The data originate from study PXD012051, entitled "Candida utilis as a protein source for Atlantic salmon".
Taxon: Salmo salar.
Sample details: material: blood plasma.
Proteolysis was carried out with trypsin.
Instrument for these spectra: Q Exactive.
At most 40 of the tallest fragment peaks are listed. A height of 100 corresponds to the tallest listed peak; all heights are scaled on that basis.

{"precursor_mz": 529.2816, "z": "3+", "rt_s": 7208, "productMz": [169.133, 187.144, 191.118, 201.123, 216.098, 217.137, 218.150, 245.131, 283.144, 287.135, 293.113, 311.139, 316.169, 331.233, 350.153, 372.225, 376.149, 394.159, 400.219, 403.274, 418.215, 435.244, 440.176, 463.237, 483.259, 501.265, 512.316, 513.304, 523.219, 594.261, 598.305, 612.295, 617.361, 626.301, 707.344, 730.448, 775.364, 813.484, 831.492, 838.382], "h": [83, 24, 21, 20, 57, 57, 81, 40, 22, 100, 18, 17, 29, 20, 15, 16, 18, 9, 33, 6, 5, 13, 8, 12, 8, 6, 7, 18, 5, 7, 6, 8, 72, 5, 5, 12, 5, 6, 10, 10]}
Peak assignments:
201.123 → y2-17
216.098 → internal SQ
217.137 → a2
218.150 → y2
245.131 → b2
283.144 → internal FY-28
287.135 → internal SQA
293.113 → internal YE
311.139 → internal FY
316.169 → b3
331.233 → y3
350.153 → internal MAF
376.149 → internal YET-18
394.159 → internal YET
400.219 → internal ISQA
435.244 → a4
463.237 → b4
513.304 → y5-17
598.305 → a5
617.361 → y6
626.301 → b5
730.448 → y7
813.484 → y8-18
831.492 → y8
838.382 → b7-18
Suggested sequence: LMAFYETISQAIKA (99%)
Formula: C73H116N16O21S; Monoisotopic mass: 1584.8222 Da; Precursor error: +0.5 ppm; Intensity explained: 77%; Bonds covered: 9 of 13; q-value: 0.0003; Species: Salmo salar